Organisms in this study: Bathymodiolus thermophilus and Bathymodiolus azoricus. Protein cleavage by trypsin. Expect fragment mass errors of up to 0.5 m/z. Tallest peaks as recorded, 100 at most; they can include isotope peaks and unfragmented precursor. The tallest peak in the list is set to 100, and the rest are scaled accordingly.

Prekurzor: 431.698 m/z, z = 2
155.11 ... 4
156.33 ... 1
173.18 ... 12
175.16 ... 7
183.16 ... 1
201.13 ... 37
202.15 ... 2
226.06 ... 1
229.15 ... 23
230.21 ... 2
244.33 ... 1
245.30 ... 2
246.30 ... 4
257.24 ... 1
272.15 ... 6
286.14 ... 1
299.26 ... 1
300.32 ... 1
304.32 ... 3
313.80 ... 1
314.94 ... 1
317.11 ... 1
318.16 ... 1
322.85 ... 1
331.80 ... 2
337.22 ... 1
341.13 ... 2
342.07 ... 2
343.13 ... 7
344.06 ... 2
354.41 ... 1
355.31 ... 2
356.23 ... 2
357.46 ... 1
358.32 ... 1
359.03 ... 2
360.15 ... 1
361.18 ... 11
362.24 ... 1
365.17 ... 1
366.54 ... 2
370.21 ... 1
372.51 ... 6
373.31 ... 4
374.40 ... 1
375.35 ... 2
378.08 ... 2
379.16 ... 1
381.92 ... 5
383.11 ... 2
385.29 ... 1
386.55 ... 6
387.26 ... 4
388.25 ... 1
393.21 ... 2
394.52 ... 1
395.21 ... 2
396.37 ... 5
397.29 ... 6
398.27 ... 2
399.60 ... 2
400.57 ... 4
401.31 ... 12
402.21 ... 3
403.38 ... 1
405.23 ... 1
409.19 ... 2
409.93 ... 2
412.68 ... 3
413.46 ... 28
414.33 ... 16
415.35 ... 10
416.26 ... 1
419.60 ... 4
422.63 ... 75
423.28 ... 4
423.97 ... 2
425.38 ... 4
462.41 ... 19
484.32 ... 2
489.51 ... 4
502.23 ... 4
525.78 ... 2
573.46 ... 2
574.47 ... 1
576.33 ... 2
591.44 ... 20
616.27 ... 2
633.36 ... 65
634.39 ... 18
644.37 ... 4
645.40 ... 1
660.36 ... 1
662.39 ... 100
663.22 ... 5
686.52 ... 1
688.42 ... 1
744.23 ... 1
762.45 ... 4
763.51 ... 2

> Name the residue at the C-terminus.
R = arginine.

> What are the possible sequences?
AEAETGER
Confidence: high, 99%
Next best: none

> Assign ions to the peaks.
a2 173.18; y1 175.16; b2 201.13; b3 272.15; y2 304.32; y3 361.18; y3+i 362.24; b4 401.31; b4+i 402.21; p-18^2 422.63; y4 462.41; b5-18 484.32; b5 502.23; y5 591.44; y6-18 644.37; y6-18+i 645.40; y6 662.39; y6+i 663.22

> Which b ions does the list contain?
b2, b3, b4 and b5.